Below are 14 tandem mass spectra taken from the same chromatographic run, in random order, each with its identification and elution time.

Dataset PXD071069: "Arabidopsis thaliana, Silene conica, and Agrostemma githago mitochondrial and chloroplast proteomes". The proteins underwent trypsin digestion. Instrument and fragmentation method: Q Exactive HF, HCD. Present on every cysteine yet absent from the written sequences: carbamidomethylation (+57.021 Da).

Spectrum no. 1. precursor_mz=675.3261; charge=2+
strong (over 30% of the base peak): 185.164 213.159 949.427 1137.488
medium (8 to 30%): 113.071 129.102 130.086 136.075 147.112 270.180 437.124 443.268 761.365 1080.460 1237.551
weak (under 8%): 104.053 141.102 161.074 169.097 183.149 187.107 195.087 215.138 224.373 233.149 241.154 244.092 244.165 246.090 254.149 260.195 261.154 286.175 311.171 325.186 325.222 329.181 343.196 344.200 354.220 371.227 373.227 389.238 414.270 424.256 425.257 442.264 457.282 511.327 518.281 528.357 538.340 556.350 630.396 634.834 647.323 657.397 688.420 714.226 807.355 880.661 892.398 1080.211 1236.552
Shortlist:
  IVGMGMNEEELK (almost certain)
Assigned peaks:
m/z 104.053: imm. M
m/z 129.102: y1-H2O
m/z 130.086: y1-NH3
m/z 147.112: y1
m/z 185.164: a2
m/z 213.159: b2
m/z 244.092: int(NE)
m/z 246.090: int(MN)
m/z 260.195: y2
m/z 270.180: b3
m/z 371.227: y3-H2O
m/z 389.238: y3
m/z 518.281: y4
m/z 647.323: y5
m/z 761.365: y6
m/z 892.398: y7
m/z 949.427: y8
m/z 1080.460: y9
m/z 1137.488: y10
m/z 1236.552: y11
m/z 1237.551: y11 M+1
RT: 66.6 min

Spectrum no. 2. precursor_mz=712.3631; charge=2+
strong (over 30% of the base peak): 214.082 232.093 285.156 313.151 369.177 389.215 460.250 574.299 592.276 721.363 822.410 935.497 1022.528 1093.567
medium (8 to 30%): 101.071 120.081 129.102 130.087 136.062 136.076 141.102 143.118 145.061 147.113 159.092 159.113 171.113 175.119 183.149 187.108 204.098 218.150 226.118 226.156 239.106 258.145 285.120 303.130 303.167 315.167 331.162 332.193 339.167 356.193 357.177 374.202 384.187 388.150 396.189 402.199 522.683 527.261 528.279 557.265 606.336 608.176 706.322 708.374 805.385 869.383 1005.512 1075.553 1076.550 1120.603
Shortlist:
  SGSVASLTFNAGNAK (almost certain)
Assigned peaks:
m/z 120.081: imm. F
m/z 129.102: y1-H2O
m/z 130.087: y1-NH3
m/z 143.118: int(VA-CO)
m/z 145.061: b2
m/z 147.113: y1
m/z 159.113: int(SV-CO)
m/z 171.113: int(VA)
m/z 187.108: int(SV)
m/z 204.098: a3
m/z 214.082: b3-H2O
m/z 218.150: y2
m/z 232.093: b3
m/z 258.145: int(SVA)
m/z 303.167: a4
m/z 313.151: b4-H2O
m/z 315.167: y3-NH3
m/z 331.162: b4
m/z 332.193: y3
m/z 374.202: a5
m/z 384.187: b5-H2O
m/z 389.215: y4
m/z 402.199: b5
m/z 460.250: y5
m/z 557.265: y6-NH3
m/z 574.299: y6
m/z 721.363: y7
m/z 805.385: y8-NH3
m/z 822.410: y8
m/z 935.497: y9
m/z 1022.528: y10
m/z 1075.553: y11-H2O
m/z 1076.550: y11-H2O M+1
m/z 1093.567: y11
RT: 61.1 min

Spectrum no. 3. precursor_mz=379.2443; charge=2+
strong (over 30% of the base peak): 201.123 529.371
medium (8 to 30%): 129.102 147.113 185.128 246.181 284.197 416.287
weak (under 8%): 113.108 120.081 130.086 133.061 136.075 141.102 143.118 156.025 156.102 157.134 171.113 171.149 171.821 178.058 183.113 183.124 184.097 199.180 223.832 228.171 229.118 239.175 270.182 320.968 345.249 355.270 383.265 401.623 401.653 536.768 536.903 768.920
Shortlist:
  DIIAVVK (highly likely)
Assigned peaks:
m/z 129.102: y1-H2O
m/z 130.086: y1-NH3
m/z 143.118: int(AV-CO)
m/z 147.113: y1
m/z 157.134: int(IA-CO)
m/z 171.113: int(AV)
m/z 185.128: int(IA)
m/z 201.123: a2
m/z 228.171: y2-H2O
m/z 229.118: b2
m/z 246.181: y2
m/z 270.182: int(AVV)
m/z 284.197: int(IAV)
m/z 345.249: y3
m/z 383.265: int(IAVV)
m/z 416.287: y4
m/z 529.371: y5
RT: 55.8 min

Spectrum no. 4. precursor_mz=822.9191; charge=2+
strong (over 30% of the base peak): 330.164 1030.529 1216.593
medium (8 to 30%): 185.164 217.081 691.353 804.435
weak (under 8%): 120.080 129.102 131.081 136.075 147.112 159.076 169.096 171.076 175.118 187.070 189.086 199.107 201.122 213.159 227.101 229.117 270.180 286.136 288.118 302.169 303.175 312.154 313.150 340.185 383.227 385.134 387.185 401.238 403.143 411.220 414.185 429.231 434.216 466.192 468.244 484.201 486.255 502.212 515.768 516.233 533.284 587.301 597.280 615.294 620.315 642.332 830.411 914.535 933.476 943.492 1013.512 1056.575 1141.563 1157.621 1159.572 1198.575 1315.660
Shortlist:
  TDLVGEPELASVMQR (almost certain)
Assigned peaks:
m/z 131.081: int(AS-CO)
m/z 159.076: int(AS)
m/z 175.118: y1
m/z 185.164: int(LV-CO)
m/z 187.070: int(GE)
m/z 189.086: a2
m/z 199.107: int(EP-CO)
m/z 201.122: int(DL-CO)
m/z 213.159: int(LV)
m/z 217.081: b2
m/z 227.101: int(EP)
m/z 229.117: int(DL)
m/z 270.180: int(LVG)
m/z 286.136: int(VGE)
m/z 302.169: a3
m/z 303.175: y2
m/z 312.154: b3-H2O
m/z 330.164: b3
m/z 340.185: int(PEL)
m/z 401.238: a4
m/z 411.220: b4-H2O
m/z 429.231: b4
m/z 434.216: y3
m/z 468.244: b5-H2O
m/z 486.255: b5
m/z 515.768: y9^2
m/z 533.284: y4
m/z 587.301: a6
m/z 597.280: b6-H2O
m/z 615.294: b6
m/z 620.315: y5
m/z 691.353: y6
m/z 804.435: y7
m/z 933.476: y8
m/z 1013.512: y9-NH3
m/z 1030.529: y9
m/z 1141.563: y10-H2O
m/z 1159.572: y10
m/z 1198.575: y11-H2O
m/z 1216.593: y11
m/z 1315.660: y12
Probable co-eluting peptide: DSSAETLLSTPWPSR (2+), giving y5 642.332, y7 830.411, y8 943.492, y9 1056.575, y10 1157.621
RT: 108.1 min

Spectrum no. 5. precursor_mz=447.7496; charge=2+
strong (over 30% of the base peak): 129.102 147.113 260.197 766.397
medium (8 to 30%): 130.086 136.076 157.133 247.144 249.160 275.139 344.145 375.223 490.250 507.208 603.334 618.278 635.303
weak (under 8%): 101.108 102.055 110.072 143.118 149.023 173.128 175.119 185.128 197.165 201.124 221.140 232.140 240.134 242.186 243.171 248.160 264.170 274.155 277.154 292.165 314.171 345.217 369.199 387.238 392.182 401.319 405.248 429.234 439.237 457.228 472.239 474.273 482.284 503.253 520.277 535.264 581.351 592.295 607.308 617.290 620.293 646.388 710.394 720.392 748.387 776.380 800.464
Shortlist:
  KYIDDLK (almost certain)
Assigned peaks:
m/z 101.108: a1
m/z 129.102: y1-H2O
m/z 130.086: y1-NH3
m/z 136.076: imm. Y
m/z 147.113: y1
m/z 242.186: y2-H2O
m/z 243.171: y2-NH3
m/z 249.160: int(YI-CO)
m/z 260.197: y2
m/z 264.170: a2
m/z 274.155: b2-H2O
m/z 275.139: b2-NH3
m/z 277.154: int(YI)
m/z 292.165: b2
m/z 344.145: int(IDD)
m/z 375.223: y3
m/z 387.238: b3-H2O
m/z 392.182: int(YID)
m/z 405.248: b3
m/z 439.237: parent-NH3^2
m/z 457.228: int(IDDL)
m/z 472.239: y4-H2O
m/z 490.250: y4
m/z 503.253: b4-NH3
m/z 507.208: int(YIDD)
m/z 520.277: b4
m/z 603.334: y5
m/z 607.308: a5
m/z 617.290: b5-H2O
m/z 618.278: b5-NH3
m/z 635.303: b5
m/z 720.392: a6
m/z 748.387: b6
m/z 766.397: y6
Probable co-eluting peptide: ALEVIHGR (2+), giving y1 175.119, b2 185.128, y2 232.140, b3 314.171, y3 369.199, y4 482.284, y5 581.351, y6 710.394
RT: 26.2 min

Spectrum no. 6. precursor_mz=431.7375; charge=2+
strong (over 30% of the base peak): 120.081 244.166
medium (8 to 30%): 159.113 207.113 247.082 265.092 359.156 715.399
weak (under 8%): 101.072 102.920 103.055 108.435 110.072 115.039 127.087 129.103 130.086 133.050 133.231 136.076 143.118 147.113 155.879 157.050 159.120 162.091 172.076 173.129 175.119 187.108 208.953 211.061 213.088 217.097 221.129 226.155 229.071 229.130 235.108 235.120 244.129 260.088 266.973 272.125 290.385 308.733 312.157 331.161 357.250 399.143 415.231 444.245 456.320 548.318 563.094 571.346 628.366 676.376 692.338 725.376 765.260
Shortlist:
  FSGDVIPK (almost certain)
Assigned peaks:
m/z 120.081: imm. F
m/z 129.103: y1-H2O
m/z 130.086: y1-NH3
m/z 147.113: y1
m/z 207.113: a2
m/z 217.097: b2-H2O
m/z 226.155: y2-H2O
m/z 235.108: b2
m/z 244.166: y2
m/z 260.088: int(SGD)
m/z 272.125: int(GDV)
m/z 357.250: y3
m/z 359.156: int(SGDV)
m/z 456.320: y4
m/z 571.346: y5
m/z 628.366: y6
m/z 715.399: y7
RT: 44.6 min

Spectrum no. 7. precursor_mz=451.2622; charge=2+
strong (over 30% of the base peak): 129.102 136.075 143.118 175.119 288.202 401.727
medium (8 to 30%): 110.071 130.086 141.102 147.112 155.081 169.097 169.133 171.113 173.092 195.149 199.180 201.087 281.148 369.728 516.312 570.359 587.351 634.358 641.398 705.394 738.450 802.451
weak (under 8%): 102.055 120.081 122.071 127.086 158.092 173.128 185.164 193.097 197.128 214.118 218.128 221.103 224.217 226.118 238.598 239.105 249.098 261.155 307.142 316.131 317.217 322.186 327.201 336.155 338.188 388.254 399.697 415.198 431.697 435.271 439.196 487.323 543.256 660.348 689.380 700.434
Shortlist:
  VPAM[+15.9949]VAGLK (almost certain)
Assigned peaks:
m/z 129.102: y1-H2O
m/z 130.086: y1-NH3
m/z 147.112: y1
m/z 169.133: a2
m/z 197.128: b2
m/z 316.131: int(PAM[+15.9949])
m/z 317.217: y3
m/z 369.728: y8-CH4SO^2
m/z 388.254: y4
m/z 401.727: y8^2
m/z 415.198: b4
m/z 487.323: y5
m/z 543.256: int(PAM[+15.9949]VAG)
m/z 570.359: y6-CH4SO
m/z 634.358: y6
m/z 641.398: y7-CH4SO
m/z 705.394: y7
m/z 738.450: y8-CH4SO
m/z 802.451: y8
RT: 33.4 min

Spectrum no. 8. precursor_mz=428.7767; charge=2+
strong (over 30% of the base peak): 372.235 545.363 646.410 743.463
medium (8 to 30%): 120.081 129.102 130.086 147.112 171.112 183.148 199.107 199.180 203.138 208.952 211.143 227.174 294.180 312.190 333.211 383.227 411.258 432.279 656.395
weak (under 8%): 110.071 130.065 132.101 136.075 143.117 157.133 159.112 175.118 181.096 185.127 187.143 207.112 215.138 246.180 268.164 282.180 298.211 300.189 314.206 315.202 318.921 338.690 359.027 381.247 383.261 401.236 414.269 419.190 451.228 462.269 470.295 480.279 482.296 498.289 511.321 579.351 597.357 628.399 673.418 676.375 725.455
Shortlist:
  LPTLVSVK (almost certain)
Assigned peaks:
m/z 129.102: y1-H2O
m/z 130.086: y1-NH3
m/z 147.112: y1
m/z 171.112: int(PT-CO)
m/z 181.096: int(PT-H2O)
m/z 183.148: a2
m/z 187.143: int(TL-CO)
m/z 199.107: int(PT)
m/z 211.143: b2
m/z 215.138: int(TL)
m/z 246.180: y2
m/z 282.180: int(LVS-H2O)
m/z 294.180: b3-H2O
m/z 300.189: int(LVS)
m/z 312.190: b3
m/z 314.206: int(TLV)
m/z 315.202: y3-H2O
m/z 333.211: y3
m/z 372.235: y7^2
m/z 401.236: int(TLVS)
m/z 411.258: int(PTLV)
m/z 414.269: y4-H2O
m/z 432.279: y4
m/z 498.289: int(PTLVS)
m/z 545.363: y5
m/z 597.357: int(PTLVSV)
m/z 628.399: y6-H2O
m/z 646.410: y6
m/z 725.455: y7-H2O
m/z 743.463: y7
RT: 70.6 min

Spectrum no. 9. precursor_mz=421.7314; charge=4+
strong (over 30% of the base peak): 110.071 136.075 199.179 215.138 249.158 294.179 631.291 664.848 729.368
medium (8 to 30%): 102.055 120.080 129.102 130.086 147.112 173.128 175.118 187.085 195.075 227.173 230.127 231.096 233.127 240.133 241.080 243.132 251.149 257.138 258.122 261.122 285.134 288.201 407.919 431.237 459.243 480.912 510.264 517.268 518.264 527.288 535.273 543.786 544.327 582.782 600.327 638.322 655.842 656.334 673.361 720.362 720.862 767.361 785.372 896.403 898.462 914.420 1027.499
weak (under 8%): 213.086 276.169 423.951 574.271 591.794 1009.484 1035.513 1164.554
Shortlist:
  IIEEIRQEELHFK (almost certain)
Assigned peaks:
m/z 102.055: imm. E
m/z 110.071: imm. H
m/z 120.080: imm. F
m/z 129.102: y1-H2O
m/z 130.086: y1-NH3
m/z 147.112: y1
m/z 199.179: a2
m/z 215.138: int(IE-CO)
m/z 227.173: b2
m/z 243.132: int(IE)
m/z 251.149: int(LH)
m/z 257.138: int(HF-CO)
m/z 276.169: y2-H2O
m/z 285.134: int(HF)
m/z 294.179: y2
m/z 431.237: y3
m/z 527.288: int(EIRQ)
m/z 535.273: y8-NH3^2
m/z 543.786: y8^2
m/z 544.327: y4
m/z 600.327: y9^2
m/z 655.842: y10-H2O^2
m/z 656.334: y5-NH3
m/z 664.848: y10^2
m/z 673.361: y5
m/z 720.362: y11-H2O^2
m/z 720.862: y11-NH3^2
m/z 729.368: y11^2
m/z 785.372: y6-NH3
RT: 82.6 min

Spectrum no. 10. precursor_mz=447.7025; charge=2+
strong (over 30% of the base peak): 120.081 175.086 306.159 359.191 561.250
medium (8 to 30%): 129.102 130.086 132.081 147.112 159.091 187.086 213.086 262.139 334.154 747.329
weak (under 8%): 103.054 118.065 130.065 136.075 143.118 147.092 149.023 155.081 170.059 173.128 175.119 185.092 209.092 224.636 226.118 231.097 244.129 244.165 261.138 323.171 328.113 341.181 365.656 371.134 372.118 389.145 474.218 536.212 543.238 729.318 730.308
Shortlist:
  FWSDPDK (almost certain)
Assigned peaks:
m/z 120.081: imm. F
m/z 129.102: y1-H2O
m/z 130.086: y1-NH3
m/z 147.112: y1
m/z 159.091: imm. W
m/z 185.092: int(DP-CO)
m/z 213.086: int(DP)
m/z 244.129: y2-H2O
m/z 262.139: y2
m/z 306.159: a2
m/z 328.113: int(DPD)
m/z 334.154: b2
m/z 341.181: y3-H2O
m/z 359.191: y3
m/z 365.656: y6-NH3^2
m/z 371.134: int(WSD-H2O)
m/z 389.145: int(WSD)
m/z 474.218: y4
m/z 536.212: b4
m/z 543.238: y5-H2O
m/z 561.250: y5
m/z 729.318: y6-H2O
m/z 730.308: y6-NH3
m/z 747.329: y6
RT: 32.8 min

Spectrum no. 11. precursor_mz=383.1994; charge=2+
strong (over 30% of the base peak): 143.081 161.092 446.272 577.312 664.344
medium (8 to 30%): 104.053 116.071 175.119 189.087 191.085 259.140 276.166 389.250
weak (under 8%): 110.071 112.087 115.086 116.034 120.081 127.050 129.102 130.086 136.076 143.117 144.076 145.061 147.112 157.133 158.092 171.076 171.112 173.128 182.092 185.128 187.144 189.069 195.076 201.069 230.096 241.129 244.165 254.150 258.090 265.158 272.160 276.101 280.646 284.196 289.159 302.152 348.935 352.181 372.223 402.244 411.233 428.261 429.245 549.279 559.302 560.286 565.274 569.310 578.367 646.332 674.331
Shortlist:
  TSMGLTR (almost certain)
Assigned peaks:
m/z 104.053: imm. M
m/z 112.087: imm. R-NH3
m/z 143.117: int(GL-CO)
m/z 158.092: y1-NH3
m/z 161.092: a2
m/z 171.076: b2-H2O
m/z 171.112: int(GL)
m/z 175.119: y1
m/z 189.069: int(MG)
m/z 189.087: b2
m/z 254.150: int(GLT-H2O)
m/z 258.090: int(SMG-H2O)
m/z 259.140: y2-NH3
m/z 272.160: int(GLT)
m/z 276.101: int(SMG)
m/z 276.166: y2
m/z 280.646: y5-NH3^2
m/z 289.159: y5^2
m/z 302.152: int(MGL)
m/z 372.223: y3-NH3
m/z 389.250: y3
m/z 428.261: y4-H2O
m/z 429.245: y4-NH3
m/z 446.272: y4
m/z 559.302: y5-H2O
m/z 560.286: y5-NH3
m/z 577.312: y5
m/z 646.332: y6-H2O
m/z 664.344: y6
RT: 17.7 min

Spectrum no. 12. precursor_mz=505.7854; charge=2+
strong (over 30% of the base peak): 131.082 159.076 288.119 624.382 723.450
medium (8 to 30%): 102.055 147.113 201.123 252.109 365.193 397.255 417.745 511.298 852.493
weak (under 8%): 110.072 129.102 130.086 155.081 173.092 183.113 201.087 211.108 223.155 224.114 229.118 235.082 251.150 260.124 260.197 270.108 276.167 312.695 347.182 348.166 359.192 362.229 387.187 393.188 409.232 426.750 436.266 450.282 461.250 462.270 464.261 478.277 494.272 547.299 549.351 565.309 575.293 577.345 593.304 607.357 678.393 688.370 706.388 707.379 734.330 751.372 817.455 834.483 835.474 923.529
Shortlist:
  SAEVINHLK (almost certain)
Assigned peaks:
m/z 102.055: imm. E
m/z 110.072: imm. H
m/z 129.102: y1-H2O
m/z 130.086: y1-NH3
m/z 131.082: a2
m/z 147.113: y1
m/z 159.076: b2
m/z 173.092: int(AE-CO)
m/z 201.087: int(AE)
m/z 201.123: int(EV-CO)
m/z 211.108: int(EV-H2O)
m/z 223.155: int(HL-CO)
m/z 224.114: int(NH-CO)
m/z 229.118: int(EV)
m/z 251.150: int(HL)
m/z 252.109: int(NH)
m/z 260.124: a3
m/z 260.197: y2
m/z 270.108: b3-H2O
m/z 288.119: b3
m/z 312.695: y5^2
m/z 359.192: a4
m/z 362.229: y6^2
m/z 365.193: int(INH)
m/z 387.187: b4
m/z 397.255: y3
m/z 417.745: y7-H2O^2
m/z 426.750: y7^2
m/z 462.270: y8^2
m/z 464.261: int(VINH)
m/z 478.277: int(INHL)
m/z 494.272: y4-NH3
m/z 511.298: y4
m/z 607.357: y5-NH3
m/z 624.382: y5
m/z 723.450: y6
m/z 751.372: b7
m/z 834.483: y7-H2O
m/z 835.474: y7-NH3
m/z 852.493: y7
m/z 923.529: y8
RT: 26.1 min

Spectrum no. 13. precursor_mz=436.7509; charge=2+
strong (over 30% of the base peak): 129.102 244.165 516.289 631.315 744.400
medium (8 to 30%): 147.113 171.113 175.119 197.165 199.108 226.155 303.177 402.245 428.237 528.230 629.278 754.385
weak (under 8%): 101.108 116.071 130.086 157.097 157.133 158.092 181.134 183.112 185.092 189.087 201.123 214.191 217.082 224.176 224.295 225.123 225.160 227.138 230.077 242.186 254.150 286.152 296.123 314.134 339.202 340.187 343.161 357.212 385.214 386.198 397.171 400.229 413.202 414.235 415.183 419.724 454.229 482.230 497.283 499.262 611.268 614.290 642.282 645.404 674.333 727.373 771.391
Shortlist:
  KLDNVGAR (almost certain)
Assigned peaks:
m/z 101.108: a1
m/z 129.102: int(VG-CO)
m/z 157.097: int(VG)
m/z 158.092: y1-NH3
m/z 175.119: y1
m/z 214.191: a2
m/z 224.176: b2-H2O
m/z 225.160: b2-NH3
m/z 230.077: int(DN)
m/z 242.186: b2
m/z 286.152: y3-NH3
m/z 303.177: y3
m/z 339.202: b3-H2O
m/z 340.187: b3-NH3
m/z 343.161: int(LDN)
m/z 357.212: b3
m/z 402.245: y4
m/z 428.237: parent-NH3^2
m/z 454.229: b4-NH3
m/z 499.262: y5-NH3
m/z 516.289: y5
m/z 614.290: y6-NH3
m/z 631.315: y6
m/z 727.373: y7-NH3
m/z 744.400: y7
RT: 9.2 min

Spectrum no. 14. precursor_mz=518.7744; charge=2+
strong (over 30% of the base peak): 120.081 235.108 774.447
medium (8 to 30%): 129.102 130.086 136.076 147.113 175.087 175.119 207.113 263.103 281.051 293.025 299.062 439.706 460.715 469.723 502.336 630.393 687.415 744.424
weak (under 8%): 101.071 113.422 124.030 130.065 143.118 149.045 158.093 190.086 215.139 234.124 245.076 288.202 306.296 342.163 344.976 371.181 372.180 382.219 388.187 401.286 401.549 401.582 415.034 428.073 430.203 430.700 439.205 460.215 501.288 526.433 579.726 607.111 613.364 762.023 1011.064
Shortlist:
  DFSGQTLIR (almost certain)
Assigned peaks:
m/z 101.071: imm. Q
m/z 120.081: imm. F
m/z 158.093: y1-NH3
m/z 175.119: y1
m/z 215.139: int(TL)
m/z 235.108: a2
m/z 263.103: b2
m/z 288.202: y2
m/z 401.286: y3
m/z 502.336: y4
m/z 613.364: y5-NH3
m/z 630.393: y5
m/z 687.415: y6
m/z 774.447: y7
RT: 58.0 min